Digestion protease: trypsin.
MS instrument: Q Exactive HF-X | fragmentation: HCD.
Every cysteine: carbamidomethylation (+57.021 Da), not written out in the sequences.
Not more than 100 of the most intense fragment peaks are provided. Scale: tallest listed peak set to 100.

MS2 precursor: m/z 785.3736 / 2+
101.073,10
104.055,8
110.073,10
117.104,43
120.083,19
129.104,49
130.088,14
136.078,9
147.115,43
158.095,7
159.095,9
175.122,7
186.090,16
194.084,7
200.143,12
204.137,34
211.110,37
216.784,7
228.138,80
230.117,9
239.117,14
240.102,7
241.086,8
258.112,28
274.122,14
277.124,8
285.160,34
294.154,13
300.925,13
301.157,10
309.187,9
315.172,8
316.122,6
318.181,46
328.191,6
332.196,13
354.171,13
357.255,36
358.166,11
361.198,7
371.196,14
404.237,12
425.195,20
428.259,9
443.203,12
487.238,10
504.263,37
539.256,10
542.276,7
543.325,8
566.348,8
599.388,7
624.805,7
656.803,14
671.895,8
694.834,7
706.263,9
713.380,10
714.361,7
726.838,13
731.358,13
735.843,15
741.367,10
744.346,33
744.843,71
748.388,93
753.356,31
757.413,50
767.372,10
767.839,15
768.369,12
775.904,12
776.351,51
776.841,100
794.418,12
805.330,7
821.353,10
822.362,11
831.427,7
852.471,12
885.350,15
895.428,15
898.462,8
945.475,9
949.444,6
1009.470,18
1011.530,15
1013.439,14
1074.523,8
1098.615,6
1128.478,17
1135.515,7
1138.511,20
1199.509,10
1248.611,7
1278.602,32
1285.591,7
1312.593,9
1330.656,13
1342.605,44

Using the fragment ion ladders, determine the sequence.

The precursor ion (m/z 785.3736, charge 2+) has a neutral mass of 1568.733 Da.

y ions read from the C-terminal end; the starting point is water plus a proton (19.018):
y1 147.115: +128.097 = K
y2 204.137: +57.022 = G
y3 318.181: +114.044 = N
y4 504.263: +186.082 = W
y6 748.388: +244.125 = a gap, perhaps F + P, or L/I + M
y7 895.428: +147.040 = M(+15.99)
y8 1009.470: +114.042 = N
y9 1138.511: +129.041 = E
y10 1285.591: +147.080 = F
y11 1342.605: +57.014 = G
Mass difference, last y ion to MH+: 227.13 = a gap, perhaps A + R, or L/I + N, or Q + V

b ions, from the N-terminus, starting at a proton (1.007):
b2 228.138: +227.131 = a gap, perhaps A + R, or L/I + N, or Q + V
b3 285.160: +57.022 = G
b? 822.362: +537.202 = residues not identified by this step

Reading, N- to C-terminus: [227.131 Da]GFENM(ox)[244.125 Da]WNGK (unresolved stretches are given as masses).

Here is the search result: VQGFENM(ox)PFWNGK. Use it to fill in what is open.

227.131: VQ, 227.127 by calculation
244.125: PF, 244.121 by calculation
The peptide's calculated mass is 1568.708 Da.

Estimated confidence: 99%
Peak annotations: y1 147.115, y2 204.137, y3 318.181, y4 504.263, y6 748.388, y7 895.428, y8 1009.470, y9 1138.511, y10 1285.591, y11 1342.605, y12++ 735.843, b2 228.138, b3 285.160, b7 822.362, y1-H2O 129.104, y1-NH3 130.088, y3-NH3 301.157, y4-NH3 487.238, y6-NH3 731.358, y7-CH4SO 831.427, y8-CH4SO 945.475, y11-CH4SO 1278.602, y12-H2O++ 726.838, b2-NH3 211.110, b7-NH3 805.330, a2 200.143, internal QG-CO 158.095, internal QG 186.090, internal FE 277.124, immonium Q 101.073, immonium M 104.055, immonium F 120.083, immonium W 159.095